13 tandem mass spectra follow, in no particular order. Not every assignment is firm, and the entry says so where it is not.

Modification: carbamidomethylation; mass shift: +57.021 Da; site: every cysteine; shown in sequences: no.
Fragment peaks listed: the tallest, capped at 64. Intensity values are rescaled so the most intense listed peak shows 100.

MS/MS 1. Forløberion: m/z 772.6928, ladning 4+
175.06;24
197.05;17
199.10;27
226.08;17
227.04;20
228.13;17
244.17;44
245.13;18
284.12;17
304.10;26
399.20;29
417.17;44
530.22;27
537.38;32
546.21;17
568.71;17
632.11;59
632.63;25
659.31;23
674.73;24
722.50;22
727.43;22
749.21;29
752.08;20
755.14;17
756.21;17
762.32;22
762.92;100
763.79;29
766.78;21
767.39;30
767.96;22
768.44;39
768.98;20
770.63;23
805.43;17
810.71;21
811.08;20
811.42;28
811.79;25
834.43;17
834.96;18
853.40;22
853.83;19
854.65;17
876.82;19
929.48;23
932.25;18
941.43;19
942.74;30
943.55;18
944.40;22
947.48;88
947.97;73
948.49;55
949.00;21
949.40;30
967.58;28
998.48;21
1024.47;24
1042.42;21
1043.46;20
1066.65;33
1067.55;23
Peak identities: 244.17: y2, 941.43: y8, 1042.42: y9, 834.96: y15^2, 947.48: y17^2, 632.11: y17^3, 304.10: b3, 417.17: b4, 530.22: b5, 967.58: b9, 1066.65: b10, 1024.47: y9-H2O, 399.20: b4-H2O, 175.06: a2, 727.43: a7, 768.44: precursor-H2O^4, 1067.55: b10+i
Putative peptide: SDTLIKPVLVKPEGVLVEKTHSSLLCPK - very high, 99%
Elemental formula: C139H239N35O41S
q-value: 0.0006
Species: Homo sapiens

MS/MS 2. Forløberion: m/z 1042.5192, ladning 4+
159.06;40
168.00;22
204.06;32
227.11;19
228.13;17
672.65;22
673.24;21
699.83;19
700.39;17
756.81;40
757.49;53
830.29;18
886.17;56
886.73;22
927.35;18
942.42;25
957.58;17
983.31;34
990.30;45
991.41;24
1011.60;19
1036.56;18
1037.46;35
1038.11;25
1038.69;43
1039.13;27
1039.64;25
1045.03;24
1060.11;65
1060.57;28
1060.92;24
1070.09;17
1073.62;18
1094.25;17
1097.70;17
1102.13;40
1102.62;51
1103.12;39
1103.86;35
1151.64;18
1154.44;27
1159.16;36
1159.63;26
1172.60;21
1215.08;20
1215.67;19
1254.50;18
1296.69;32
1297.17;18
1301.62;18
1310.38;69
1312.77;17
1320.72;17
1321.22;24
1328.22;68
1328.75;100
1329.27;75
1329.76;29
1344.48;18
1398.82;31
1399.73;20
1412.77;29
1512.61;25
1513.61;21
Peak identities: 1301.62: y11, 1398.82: y12, 699.83: y12^2, 1045.03: y18^2, 1073.62: y19^2, 1102.13: y20^2, 1215.08: y22^2, 1328.22: y24^2, 886.17: y24^3, 1412.77: y26^2, 1060.11: y29^3, 830.29: b7, 990.30: b8, 1344.48: b11, 672.65: b11^2, 1512.61: b13, 756.81: b13^2, 983.31: b17^2, 1011.60: b18^2, 1038.11: precursor-H2O^4, 991.41: b8+i, 1399.73: y12+i, 1513.61: b13+i
Putative peptide: SCDKTHTCPPCPAPELLGGPSVFLFPPKPKDTLM[Oxidation]ISR - high, 90%
Elemental formula: C184H292N48O54S4
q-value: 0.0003

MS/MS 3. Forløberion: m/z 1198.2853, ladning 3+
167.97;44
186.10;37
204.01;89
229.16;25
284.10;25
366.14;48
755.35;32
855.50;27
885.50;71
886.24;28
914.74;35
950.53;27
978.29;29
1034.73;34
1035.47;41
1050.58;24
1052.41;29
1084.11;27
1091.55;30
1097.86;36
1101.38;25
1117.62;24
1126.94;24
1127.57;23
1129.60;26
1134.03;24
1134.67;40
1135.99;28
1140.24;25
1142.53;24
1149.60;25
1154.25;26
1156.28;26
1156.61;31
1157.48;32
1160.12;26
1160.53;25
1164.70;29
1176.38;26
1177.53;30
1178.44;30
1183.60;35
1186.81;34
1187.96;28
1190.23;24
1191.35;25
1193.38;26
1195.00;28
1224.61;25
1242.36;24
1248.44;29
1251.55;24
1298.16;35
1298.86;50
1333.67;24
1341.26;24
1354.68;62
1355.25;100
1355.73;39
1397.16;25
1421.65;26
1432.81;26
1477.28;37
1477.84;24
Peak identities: 885.50: y9, 1097.86: y11, 1035.47: b20^2, 1091.55: b21^2, 1298.16: b25^2, 1354.68: b26^2, 855.50: b7-H2O
Putative peptide: WNTEDKVSHVSTGGGASLELLEGKVLPGVDALSNI - low, 60%

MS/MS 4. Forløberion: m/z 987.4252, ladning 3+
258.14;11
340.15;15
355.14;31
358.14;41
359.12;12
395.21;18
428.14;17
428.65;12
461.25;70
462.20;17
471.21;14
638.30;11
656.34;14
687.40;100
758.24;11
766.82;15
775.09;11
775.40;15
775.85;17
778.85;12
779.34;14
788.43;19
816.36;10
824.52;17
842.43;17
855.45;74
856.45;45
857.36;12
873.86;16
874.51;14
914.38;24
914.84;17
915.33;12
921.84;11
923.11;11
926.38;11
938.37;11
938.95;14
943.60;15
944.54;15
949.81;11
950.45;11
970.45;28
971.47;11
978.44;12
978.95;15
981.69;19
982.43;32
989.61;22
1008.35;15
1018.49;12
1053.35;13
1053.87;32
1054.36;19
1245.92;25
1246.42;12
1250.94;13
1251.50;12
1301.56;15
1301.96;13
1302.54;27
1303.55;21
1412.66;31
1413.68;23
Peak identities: 461.25: y4, 758.24: y7, 855.45: y8, 926.38: y9, 1245.92: y22^2, 1302.54: y23^2, 358.14: b3, 471.21: b4, 766.82: b13^2, 816.36: b14^2, 873.86: b15^2, 938.37: b16^2, 1053.87: b18^2, 1250.94: b22^2, 938.95: b25^3, 340.15: b3-H2O, 981.69: precursor-H2O^3, 359.12: b3+i, 462.20: y4+i, 856.45: y8+i
Putative peptide: GYHLNEEGTRCVDVDECAPPAEPCGK - high, 90%
Elemental formula: C121H186N36O45S3
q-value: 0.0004
Species: Homo sapiens

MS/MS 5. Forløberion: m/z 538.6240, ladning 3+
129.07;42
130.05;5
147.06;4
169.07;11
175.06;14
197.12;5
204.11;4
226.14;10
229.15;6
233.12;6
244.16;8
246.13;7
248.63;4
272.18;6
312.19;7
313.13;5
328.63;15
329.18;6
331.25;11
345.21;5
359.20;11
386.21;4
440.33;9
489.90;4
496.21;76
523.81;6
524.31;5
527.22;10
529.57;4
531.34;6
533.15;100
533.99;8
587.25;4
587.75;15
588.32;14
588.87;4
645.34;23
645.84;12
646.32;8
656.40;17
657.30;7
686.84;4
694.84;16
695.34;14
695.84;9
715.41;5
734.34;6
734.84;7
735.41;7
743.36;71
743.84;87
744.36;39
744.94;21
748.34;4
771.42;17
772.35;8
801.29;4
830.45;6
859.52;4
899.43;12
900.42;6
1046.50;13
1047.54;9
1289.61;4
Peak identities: 175.06: y1, 246.13: y2, 359.20: y3, 496.21: y4, 248.63: y4^2, 656.40: y5, 328.63: y5^2, 771.42: y6, 386.21: y6^2, 899.43: y7, 1046.50: y8, 523.81: y8^2, 587.75: y9^2, 1289.61: y10, 645.34: y10^2, 694.84: y11^2, 743.84: y12^2, 226.14: b2, 440.33: b4, 715.41: b6, 229.15: y2-NH3, 734.34: y12-H2O^2, 657.30: y5+i, 772.35: y6+i, 900.42: y7+i, 1047.54: y8+i
Putative peptide: KPVDKFKDCHLAR - very high, 99%
Elemental formula: C71H116N22O19S
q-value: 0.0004
Species: Homo sapiens

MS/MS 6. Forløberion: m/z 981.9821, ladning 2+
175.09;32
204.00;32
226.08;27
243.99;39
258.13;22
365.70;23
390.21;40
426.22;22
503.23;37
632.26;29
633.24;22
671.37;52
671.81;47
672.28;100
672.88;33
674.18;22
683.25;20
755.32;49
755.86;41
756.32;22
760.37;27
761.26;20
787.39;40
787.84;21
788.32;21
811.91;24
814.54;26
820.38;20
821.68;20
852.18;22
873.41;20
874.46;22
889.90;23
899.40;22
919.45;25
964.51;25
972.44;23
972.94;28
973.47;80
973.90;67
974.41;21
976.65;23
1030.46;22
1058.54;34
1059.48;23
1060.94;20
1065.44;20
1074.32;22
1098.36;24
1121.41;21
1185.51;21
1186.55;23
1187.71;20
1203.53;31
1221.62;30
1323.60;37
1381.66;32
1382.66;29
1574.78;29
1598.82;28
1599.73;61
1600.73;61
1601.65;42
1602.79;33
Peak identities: 390.21: y3, 503.23: y4, 632.26: y5, 760.37: y6, 873.41: y7, 1058.54: y9, 1221.62: y10, 1381.66: y11, 755.32: y12^2, 226.08: b2, 1203.53: b10, 787.39: b13^2, 258.13: y2-H2O, 1185.51: b10-H2O, 1186.55: b10-NH3, 426.22: a4, 972.94: precursor-H2O^2, 973.90: precursor-NH3^2, 1059.48: y9+i, 1187.71: b10-NH3+i, 1382.66: y11+i
Putative peptide: [Gln->pyro-Glu]-QNLDKCYGQIKELNEK - very high, 99%
Elemental formula: C84H135N23O29S
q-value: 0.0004
Species: Homo sapiens

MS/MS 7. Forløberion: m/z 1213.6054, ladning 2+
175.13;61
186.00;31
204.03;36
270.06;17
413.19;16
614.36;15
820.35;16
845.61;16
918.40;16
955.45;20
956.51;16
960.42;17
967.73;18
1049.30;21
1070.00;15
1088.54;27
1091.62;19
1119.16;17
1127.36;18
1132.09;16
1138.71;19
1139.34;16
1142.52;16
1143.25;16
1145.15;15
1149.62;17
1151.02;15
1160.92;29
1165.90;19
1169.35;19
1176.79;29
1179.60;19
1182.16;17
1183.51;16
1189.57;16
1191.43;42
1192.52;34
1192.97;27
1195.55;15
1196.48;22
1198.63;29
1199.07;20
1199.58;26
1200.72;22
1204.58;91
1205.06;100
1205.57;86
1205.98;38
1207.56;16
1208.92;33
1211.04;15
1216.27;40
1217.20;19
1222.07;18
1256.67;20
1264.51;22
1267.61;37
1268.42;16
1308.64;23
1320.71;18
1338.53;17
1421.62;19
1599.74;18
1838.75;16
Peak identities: 175.13: y1, 1267.61: y13, 1338.53: y14, 1070.00: y22^2, 1088.54: b11, 1256.67: b13, 1320.71: y14-H2O, 1838.75: y19-NH3, 270.06: b3-H2O, 1142.52: b12-NH3, 1205.06: precursor-H2O^2, 1268.42: y13+i
Putative peptide: ISSVLAGGSCRAPSTYGGGLSVSSR - low, 60%

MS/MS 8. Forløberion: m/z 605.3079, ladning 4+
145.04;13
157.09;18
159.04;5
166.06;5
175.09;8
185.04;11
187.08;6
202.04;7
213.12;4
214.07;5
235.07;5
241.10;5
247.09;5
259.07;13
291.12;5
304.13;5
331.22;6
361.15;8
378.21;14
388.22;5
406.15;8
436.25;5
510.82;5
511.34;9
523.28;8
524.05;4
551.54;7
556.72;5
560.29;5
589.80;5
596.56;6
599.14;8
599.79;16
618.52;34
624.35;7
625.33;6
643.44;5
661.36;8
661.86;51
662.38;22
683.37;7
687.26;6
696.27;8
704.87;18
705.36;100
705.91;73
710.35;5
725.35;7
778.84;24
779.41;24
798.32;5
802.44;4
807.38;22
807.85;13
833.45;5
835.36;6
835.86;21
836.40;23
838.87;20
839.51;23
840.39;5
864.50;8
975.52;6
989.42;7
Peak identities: 175.09: y1, 436.25: y4, 523.28: y5, 624.35: y6, 725.35: y7, 989.42: y9, 975.52: y20^2, 185.04: b2, 643.44: b8, 331.22: y3-H2O, 214.07: a3, 157.09: a2 or y1-H2O
Putative peptide: AIGGGLSSVGGGSSTIKYTTTSSSSR - high, 90%
Elemental formula: C99H168N30O40
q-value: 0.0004

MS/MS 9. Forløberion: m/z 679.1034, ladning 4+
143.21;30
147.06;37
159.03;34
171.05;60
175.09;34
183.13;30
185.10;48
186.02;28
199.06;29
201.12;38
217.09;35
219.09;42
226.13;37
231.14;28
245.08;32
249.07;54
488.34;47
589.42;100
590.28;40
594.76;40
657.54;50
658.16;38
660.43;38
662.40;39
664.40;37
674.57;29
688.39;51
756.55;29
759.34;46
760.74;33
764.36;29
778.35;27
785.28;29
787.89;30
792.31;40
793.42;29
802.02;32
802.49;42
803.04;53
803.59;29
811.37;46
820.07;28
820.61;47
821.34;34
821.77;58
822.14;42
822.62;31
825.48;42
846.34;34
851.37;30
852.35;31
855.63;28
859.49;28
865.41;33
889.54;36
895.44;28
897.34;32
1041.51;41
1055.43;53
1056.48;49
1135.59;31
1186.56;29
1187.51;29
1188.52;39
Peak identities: 175.09: y1, 488.34: y4, 589.42: y5, 688.39: y6, 759.34: y7, 1135.59: b9, 660.43: b11^2, 895.44: b16-H2O^2, 249.07: a2, 674.57: precursor-H2O^4, 159.03: imm W, 590.28: y5+i
Putative peptide: YLTWASRQEPSQGTTTFAVTSILR - high, 90%
Elemental formula: C121H189N33O38
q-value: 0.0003
Species: Homo sapiens

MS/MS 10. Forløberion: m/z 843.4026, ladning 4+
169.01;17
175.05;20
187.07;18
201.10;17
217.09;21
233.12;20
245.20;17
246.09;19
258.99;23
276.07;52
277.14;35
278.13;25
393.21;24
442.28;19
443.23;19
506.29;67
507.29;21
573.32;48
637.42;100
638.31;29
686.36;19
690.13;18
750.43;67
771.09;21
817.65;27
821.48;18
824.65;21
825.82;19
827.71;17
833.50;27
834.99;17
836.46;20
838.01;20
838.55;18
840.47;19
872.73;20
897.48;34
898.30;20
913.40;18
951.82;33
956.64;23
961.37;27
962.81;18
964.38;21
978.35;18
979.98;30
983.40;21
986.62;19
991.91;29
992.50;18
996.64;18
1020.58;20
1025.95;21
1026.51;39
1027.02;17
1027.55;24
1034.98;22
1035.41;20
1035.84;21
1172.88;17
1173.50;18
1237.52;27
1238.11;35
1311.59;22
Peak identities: 175.05: y1, 246.09: y2, 393.21: y3, 506.29: y4, 637.42: y5, 750.43: y6, 897.48: y7, 1026.51: y8, 983.40: b8, 1034.98: b18^2, 1237.52: b21^2, 1311.59: b22^2, 840.47: a7, 507.29: y4+i, 638.31: y5+i, 898.30: y7+i
Putative peptide: VIEHIM[Oxidation]EDLDTNADKQLSFEEFIMLM[Oxidation]AR - high, 90%
Elemental formula: C146H232N36O49S3
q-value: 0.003
Species: Homo sapiens

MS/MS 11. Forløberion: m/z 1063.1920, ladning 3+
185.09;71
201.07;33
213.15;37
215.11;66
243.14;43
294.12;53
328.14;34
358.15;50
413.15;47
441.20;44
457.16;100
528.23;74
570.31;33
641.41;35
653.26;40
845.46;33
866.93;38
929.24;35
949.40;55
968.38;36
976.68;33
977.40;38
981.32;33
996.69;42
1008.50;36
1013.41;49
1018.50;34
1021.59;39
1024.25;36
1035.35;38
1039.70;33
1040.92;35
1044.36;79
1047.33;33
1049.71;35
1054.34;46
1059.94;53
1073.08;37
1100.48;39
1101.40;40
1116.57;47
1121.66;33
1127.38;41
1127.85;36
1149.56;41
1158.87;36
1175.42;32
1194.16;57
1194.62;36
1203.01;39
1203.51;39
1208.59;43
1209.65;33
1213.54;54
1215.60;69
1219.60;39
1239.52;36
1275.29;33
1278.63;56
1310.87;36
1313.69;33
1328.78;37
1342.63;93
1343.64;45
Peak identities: 294.12: y2, 528.23: y4, 641.41: y5, 1013.41: y8, 1213.54: y10, 1342.63: y11, 1044.36: y17^2, 1158.87: y19^2, 1203.01: y20^2, 213.15: b2, 328.14: b3, 570.31: b5, 1215.60: b11, 1328.78: b12, 866.93: b15^2, 185.09: a2, 457.16: y3 or b4, 1343.64: y11+i
Putative peptide: VLDELTLSKTDLEM[Oxidation]QIESLNEELAYM[Oxidation]K - very high, 99%
Elemental formula: C137H227N31O51S2
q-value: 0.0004
Species: Homo sapiens

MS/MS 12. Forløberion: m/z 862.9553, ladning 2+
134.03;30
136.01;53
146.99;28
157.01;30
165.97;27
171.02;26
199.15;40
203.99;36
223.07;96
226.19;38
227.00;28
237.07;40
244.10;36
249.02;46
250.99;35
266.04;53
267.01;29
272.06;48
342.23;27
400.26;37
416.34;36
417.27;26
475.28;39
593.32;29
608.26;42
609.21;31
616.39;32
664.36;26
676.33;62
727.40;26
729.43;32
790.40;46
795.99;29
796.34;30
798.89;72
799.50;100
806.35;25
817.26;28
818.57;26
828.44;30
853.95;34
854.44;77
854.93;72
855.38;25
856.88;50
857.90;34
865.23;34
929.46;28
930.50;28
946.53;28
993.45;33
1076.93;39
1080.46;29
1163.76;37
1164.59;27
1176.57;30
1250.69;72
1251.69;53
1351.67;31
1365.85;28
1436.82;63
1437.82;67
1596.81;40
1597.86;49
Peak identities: 146.99: y1, 416.34: y3, 616.39: y5, 729.43: y6, 828.44: y7, 929.46: y8, 1163.76: y10, 1250.69: y11, 1365.85: y12, 1436.82: y13, 1596.81: y14, 798.89: y14^2, 475.28: b4, 796.34: b7, 342.23: b3-H2O, 853.95: precursor-H2O^2, 1164.59: y10+i, 1251.69: y11+i, 1437.82: y13+i, 1597.86: y14+i
Putative peptide: KCADSSFTVLAELRK - very high, 99%
Elemental formula: C74H125N21O24S
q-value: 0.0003
Species: Homo sapiens

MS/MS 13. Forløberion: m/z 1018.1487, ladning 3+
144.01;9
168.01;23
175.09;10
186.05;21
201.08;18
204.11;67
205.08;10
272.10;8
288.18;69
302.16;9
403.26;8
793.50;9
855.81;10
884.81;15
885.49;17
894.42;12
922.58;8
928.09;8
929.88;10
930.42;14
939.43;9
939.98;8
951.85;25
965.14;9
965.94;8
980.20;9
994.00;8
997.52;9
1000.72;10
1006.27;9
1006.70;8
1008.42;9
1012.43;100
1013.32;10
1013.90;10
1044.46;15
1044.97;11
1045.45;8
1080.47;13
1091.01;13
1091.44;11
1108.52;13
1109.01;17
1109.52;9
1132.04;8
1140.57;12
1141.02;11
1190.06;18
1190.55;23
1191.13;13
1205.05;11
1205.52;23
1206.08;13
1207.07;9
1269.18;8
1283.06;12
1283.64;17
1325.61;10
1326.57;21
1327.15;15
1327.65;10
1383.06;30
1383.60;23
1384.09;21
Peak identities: 175.09: y1, 288.18: y2, 403.26: y3, 930.42: y16^2, 994.00: y17^2, 1044.46: y18^2, 1109.01: y19^2, 1190.55: y20^2, 1283.06: y21^2, 1326.57: y22^2, 928.09: y23^3, 201.08: b2, 272.10: b3, 1325.61: b23^2, 1383.06: b24^2, 922.58: b24^3, 1080.47: y10-NH3, 855.81: y21^3 or b14-H2O^2, 1012.43: precursor-H2O^3
Putative peptide: AEAESWYQTKYEELQVTAGRHGDDLR - high, 90%
Elemental formula: C132H198N38O46
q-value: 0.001

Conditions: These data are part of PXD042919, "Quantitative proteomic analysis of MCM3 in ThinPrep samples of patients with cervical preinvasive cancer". Biological source: Homo sapiens. The digestion used trypsin. Fragments were measured at unit resolution, so match them within 0.5 m/z.